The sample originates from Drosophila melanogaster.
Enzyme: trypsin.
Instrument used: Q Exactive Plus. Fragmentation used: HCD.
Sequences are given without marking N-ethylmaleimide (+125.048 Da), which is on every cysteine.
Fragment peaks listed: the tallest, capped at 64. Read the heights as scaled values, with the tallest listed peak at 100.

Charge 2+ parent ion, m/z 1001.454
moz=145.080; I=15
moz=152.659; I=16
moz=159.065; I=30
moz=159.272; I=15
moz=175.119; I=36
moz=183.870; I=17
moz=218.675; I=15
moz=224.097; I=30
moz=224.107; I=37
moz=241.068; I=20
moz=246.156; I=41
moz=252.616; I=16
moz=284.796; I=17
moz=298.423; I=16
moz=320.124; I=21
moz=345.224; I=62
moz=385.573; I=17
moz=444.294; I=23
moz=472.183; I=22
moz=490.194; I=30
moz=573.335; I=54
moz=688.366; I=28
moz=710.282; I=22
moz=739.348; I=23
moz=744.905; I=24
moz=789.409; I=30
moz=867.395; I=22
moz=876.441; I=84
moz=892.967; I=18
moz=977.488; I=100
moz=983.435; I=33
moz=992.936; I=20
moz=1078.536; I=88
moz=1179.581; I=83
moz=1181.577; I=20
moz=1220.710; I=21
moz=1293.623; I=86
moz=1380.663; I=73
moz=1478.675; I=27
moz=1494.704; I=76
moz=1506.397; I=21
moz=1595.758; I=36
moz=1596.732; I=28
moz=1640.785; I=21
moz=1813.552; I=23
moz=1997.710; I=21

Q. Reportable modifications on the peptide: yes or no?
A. No reportable modification.

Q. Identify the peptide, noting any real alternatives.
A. GDFSTNSNTTTSTDEVVAR (very high, 99%)

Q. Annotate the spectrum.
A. {"175.12": "y1", "246.16": "y2", "320.12": "b3", "345.22": "y3", "444.29": "y4", "490.19": "b5-H2O", "573.34": "y5", "688.37": "y6", "739.35": "y14-NH3²⁺", "789.41": "y7", "876.44": "y8", "977.49": "y9", "992.94": "precursor-NH3²⁺", "1078.54": "y10", "1179.58": "y11", "1293.62": "y12", "1380.66": "y13", "1494.70": "y14", "1595.76": "y15"}

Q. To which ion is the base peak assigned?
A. mz=977.488; ion=y9; description=the last 9 residues (TSTDEVVAR), charge 1+

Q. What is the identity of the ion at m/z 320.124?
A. That's b3 at m/z 320.124, in other words the first 3 residues (GDF), charge 1+.